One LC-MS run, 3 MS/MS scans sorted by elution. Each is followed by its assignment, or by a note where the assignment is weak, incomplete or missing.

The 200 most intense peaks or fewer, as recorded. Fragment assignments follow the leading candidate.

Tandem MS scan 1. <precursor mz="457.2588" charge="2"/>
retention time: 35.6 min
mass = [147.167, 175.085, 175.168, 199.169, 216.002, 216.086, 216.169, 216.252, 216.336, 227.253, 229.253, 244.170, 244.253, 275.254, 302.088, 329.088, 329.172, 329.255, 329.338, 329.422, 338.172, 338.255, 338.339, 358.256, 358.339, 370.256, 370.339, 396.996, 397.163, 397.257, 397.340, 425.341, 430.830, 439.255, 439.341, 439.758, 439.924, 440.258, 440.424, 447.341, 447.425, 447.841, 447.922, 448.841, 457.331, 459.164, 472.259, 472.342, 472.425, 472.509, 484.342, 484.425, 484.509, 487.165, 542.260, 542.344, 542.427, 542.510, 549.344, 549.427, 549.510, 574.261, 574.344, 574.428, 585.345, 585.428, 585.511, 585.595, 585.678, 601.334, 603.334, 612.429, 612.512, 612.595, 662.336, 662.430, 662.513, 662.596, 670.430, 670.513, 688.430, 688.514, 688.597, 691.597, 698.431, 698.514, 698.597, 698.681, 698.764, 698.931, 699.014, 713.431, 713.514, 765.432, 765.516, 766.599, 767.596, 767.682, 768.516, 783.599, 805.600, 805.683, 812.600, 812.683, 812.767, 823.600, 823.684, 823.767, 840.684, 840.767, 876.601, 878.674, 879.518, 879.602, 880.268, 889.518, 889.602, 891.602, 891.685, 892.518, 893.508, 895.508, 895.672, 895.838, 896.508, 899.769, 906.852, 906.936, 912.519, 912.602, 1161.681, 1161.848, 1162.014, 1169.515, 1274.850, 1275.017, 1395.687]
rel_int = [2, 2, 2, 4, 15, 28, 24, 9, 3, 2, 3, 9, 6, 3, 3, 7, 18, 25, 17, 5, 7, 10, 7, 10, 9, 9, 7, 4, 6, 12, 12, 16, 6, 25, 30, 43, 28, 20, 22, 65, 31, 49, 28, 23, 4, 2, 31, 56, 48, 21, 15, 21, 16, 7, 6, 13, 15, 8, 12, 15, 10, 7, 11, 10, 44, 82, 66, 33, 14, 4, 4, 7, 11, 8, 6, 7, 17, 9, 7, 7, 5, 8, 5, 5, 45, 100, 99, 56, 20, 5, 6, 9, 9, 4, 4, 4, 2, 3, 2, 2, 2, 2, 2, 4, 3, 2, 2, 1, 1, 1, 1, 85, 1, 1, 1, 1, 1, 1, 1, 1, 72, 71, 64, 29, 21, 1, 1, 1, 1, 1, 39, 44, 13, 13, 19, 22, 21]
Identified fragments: y6 = 698.43, y5 = 585.35, y4 = 472.26, y2 = 244.17
Top hit: TNLLNNPK - 85%
Protein match: Arginine--tRNA ligase (argS, Q6MT14)
Residues: 462-469

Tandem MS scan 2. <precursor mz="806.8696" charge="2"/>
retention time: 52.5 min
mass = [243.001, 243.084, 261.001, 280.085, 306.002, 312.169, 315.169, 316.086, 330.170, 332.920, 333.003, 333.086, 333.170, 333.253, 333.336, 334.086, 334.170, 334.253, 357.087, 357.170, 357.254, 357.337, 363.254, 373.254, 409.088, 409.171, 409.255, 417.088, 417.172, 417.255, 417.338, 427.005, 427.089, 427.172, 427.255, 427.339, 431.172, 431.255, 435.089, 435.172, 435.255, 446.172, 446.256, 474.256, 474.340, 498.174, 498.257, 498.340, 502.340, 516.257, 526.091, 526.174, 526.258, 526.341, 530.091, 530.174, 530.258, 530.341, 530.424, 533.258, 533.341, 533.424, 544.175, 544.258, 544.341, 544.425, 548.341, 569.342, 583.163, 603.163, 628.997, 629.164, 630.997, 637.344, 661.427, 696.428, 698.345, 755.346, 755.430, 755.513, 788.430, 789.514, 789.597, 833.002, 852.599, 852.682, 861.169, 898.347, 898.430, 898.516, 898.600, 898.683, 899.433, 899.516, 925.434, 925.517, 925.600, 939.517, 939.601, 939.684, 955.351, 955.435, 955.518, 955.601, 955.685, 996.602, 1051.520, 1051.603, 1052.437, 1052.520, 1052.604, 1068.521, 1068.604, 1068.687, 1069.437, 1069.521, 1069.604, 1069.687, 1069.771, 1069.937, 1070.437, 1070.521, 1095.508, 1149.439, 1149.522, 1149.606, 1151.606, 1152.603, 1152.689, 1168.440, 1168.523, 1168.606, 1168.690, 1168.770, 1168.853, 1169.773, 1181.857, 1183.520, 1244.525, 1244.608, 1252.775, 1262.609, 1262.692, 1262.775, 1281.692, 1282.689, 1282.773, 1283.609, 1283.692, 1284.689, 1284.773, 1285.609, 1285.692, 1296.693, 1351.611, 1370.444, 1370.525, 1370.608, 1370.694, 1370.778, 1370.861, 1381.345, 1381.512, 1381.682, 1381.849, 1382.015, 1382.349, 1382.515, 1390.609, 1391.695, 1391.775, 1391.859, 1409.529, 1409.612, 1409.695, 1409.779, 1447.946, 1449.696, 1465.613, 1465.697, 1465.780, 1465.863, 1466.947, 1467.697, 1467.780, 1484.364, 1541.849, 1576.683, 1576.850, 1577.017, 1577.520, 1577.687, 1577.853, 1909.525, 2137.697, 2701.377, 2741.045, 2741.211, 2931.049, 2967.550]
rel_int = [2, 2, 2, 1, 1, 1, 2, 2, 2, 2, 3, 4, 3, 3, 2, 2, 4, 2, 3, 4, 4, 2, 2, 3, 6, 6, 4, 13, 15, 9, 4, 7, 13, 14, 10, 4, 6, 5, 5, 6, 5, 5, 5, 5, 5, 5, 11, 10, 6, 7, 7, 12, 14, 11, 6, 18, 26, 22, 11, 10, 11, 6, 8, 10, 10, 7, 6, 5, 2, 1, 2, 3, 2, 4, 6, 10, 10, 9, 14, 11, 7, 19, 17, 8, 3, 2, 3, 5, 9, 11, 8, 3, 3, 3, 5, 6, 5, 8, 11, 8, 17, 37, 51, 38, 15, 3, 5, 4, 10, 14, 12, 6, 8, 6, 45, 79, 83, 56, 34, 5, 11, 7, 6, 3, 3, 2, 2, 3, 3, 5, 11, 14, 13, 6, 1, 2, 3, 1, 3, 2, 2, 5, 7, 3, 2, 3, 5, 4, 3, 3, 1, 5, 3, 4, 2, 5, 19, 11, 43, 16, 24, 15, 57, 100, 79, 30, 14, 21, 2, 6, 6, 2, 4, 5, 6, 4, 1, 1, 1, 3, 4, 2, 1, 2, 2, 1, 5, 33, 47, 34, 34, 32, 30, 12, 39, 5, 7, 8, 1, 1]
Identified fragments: y10 = 1069.52, y9 = 955.44, b5-H2O = 526.26, b4-H2O = 427.17, y13 = 1370.61, y11 = 1168.52, b5 = 544.26, y10-NH3 = 1052.44, y8 = 898.43, y5-NH3 = 516.26, b13 = 1409.61, y4 = 446.26, y12 = 1283.61, b11-H2O = 1149.44, y3 = 333.17, y14-H2O = 1465.70, b3 = 330.17, y3-H2O = 315.17
Top hit: EISDVNGSDYSLEGK - 90%
Protein match: OB-fold nucleic acid binding domain protein (TS59_0545, A0AAE2EI10)
Residues: 207-221

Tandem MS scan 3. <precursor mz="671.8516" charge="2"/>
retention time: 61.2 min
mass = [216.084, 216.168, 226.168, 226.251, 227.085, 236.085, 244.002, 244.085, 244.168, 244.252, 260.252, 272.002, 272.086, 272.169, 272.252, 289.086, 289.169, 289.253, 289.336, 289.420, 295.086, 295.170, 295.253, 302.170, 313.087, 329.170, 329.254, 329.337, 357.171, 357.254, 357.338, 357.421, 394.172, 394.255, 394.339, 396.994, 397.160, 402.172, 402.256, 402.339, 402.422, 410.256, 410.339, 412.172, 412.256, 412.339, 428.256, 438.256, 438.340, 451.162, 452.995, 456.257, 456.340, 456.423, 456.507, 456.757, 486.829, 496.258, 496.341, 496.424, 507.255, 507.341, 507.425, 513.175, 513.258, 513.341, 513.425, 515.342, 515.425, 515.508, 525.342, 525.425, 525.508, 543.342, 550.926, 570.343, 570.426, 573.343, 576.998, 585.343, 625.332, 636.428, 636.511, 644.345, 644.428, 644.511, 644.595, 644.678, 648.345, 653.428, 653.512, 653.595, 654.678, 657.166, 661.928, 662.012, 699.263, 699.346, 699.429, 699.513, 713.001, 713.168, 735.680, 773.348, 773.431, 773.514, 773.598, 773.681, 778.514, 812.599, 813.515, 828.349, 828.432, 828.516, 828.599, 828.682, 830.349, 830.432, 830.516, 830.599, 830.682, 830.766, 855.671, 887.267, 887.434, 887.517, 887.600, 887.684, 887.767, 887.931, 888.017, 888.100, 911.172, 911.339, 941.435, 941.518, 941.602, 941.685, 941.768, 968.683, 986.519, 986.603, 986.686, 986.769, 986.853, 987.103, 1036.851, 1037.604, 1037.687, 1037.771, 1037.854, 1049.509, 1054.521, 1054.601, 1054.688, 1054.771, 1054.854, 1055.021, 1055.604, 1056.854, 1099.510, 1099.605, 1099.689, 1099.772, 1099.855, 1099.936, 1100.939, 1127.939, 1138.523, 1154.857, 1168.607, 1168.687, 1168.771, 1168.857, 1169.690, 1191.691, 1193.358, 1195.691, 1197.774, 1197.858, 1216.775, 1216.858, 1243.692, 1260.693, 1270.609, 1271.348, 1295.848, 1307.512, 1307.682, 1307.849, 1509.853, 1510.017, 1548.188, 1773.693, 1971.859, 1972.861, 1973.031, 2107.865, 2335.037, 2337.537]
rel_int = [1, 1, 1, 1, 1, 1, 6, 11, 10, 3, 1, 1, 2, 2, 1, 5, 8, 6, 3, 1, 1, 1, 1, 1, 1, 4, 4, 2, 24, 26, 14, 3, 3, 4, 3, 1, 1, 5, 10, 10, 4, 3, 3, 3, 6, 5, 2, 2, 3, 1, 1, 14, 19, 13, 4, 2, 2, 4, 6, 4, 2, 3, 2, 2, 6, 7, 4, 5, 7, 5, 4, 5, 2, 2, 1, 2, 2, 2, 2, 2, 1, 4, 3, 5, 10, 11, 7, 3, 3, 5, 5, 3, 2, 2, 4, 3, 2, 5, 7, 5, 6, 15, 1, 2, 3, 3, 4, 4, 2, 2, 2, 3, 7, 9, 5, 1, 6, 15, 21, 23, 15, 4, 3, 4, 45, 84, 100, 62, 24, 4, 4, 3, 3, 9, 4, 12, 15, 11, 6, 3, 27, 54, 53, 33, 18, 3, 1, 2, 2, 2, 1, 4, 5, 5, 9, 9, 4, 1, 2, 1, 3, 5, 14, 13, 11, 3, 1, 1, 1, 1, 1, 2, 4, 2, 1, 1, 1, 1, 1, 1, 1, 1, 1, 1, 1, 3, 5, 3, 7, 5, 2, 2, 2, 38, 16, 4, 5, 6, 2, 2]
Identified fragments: y8 = 887.43, y9 = 986.52, b3 = 357.17, y7 = 830.43, b4 = 456.26, b2 = 244.09, y3 = 402.26, y2 = 289.17, b5 = 513.26, b7 = 699.35, b10 = 1054.52, y5 = 644.35, y10 = 1099.61, y4 = 515.34, a3 = 329.17, b9 = 941.44, b8 = 828.35, y6 = 773.43, b11 = 1168.61
Top hit: (cam)-ADIVGGEELINR - 40% / AD(cam)IVGGEELINR - 30%
The site of the modification is ambiguous.

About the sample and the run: Species in the dataset: Mycoplasmoides genitalium G37 and Mycoplasma mycoides subsp. capri str. GM12. Conditions of this sample: strain: JCVI-Syn3A; material: membrane-enriched cell fraction; genotype: synthetic minimal genome; medium: SP4 medium with 3 mg/mL maltose; time: stationary phase; extract: trypsin/Lys-C digest, C18 cleanup. The enzyme used for digestion was trypsin. Run on LTQ Orbitrap Velos Pro.